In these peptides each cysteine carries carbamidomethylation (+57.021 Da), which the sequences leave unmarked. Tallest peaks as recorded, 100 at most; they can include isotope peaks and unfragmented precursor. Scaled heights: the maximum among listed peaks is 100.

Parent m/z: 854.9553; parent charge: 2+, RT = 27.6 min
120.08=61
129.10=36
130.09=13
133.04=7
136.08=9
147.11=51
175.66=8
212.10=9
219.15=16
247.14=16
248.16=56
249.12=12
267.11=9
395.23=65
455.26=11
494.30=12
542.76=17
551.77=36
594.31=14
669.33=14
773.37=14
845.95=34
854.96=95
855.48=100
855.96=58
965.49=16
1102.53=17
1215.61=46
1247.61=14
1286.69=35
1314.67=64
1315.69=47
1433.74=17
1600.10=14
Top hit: VFEGNRPTNSIVFTK - 0.99
Elemental formula: C77H121N21O23
Calculated mass: 1707.8944 Da
Protein match: Glucose-6-phosphate isomerase (Gpi, P06745)
Measured neutral mass: 1707.896 Da
Order taken from the database: V1-F2, E3-P7, T8-S10
Marked peaks: 147.11 y1+; 248.16 y2+; 395.23 y3+; 494.30 y4+; 455.26 y8++; 247.14 b2+; 1102.53 b10+; 551.77 b10++; 1215.61 b11+; 1314.67 b12+; 129.10 y1-H2O+; 130.09 y1-NH3+; 542.76 b10-H2O++; 219.15 a2+; 1286.69 a12+; 845.95 prec-H2O++; 854.96 prec++; 249.12 FT internal; 120.08 imm. F; 1315.69 b12+ isotope

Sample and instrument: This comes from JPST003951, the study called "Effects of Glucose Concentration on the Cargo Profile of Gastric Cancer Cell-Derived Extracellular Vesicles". The biological source of the sample is Mus musculus. EVs isolated from conditioned media of GAN-KP cells; proteins analysed by LC-MS/MS on a Q Exactive and searched against SwissProt Mus musculus. Sample details: strain: GAN-KP gastric cancer cells; material: extracellular vesicles from conditioned medium. Protein cleavage by trypsin. What were the spectra measured on? Q Exactive.